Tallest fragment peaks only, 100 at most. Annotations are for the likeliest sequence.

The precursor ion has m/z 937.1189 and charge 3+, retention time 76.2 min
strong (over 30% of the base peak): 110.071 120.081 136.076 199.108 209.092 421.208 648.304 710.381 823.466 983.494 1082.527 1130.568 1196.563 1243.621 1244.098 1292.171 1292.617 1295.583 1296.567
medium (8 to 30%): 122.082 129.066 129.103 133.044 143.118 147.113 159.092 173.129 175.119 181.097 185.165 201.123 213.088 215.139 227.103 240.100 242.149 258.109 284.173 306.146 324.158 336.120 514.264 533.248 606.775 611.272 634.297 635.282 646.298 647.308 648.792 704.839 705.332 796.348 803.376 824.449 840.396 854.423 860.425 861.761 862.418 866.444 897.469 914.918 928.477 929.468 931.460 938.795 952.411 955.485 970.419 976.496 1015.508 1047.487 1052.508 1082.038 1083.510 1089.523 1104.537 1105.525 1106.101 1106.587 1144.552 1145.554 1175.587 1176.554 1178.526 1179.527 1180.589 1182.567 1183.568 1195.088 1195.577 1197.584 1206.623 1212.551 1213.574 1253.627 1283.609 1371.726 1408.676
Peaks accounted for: 147.113 y1 +K | 284.173 y2 +H | 514.264 y4 +TE | 710.381 y6 +PV | 823.466 y7 +L | 983.494 y8 +C[+57.0215] | 1130.568 y9 +F | 1371.726 y11 +QL | 1082.038 y18^2 | 1195.088 y20^2 +PE | 1243.621 y21^2 +P | 861.761 y22^3 +P | 227.103 b2 +EP | 324.158 b3 +P | 421.208 b4 +P | 647.308 b6 +PE | 129.103 y1-H2O | 1283.609 y22-NH3^2 | 209.092 b2-H2O | 306.146 b3-H2O | 199.108 a2 | 931.460 parent-NH3^3 | 110.071 imm(H) | 120.081 imm(F) | 133.044 imm(C(cam)) | 136.076 imm(Y)
Possible peptides:
1. EPPPPEPDYSSIEQLFC[+57.0215]LPVTEHK - 99%
PTMs: carbamidomethylation on C17; Theoretical neutral mass: 2808.3316 Da; Matched intensity: 40%

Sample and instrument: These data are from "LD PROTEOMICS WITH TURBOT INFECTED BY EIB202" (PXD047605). The sample comes from Scophthalmus maximus. Recorded for this sample: material: liver lipid droplets; time: 48 hours post-injection; treatment: PBS injection (control). Digestion of the proteins employed trypsin. The spectra come from Q Exactive HF, and fragmentation was by HCD.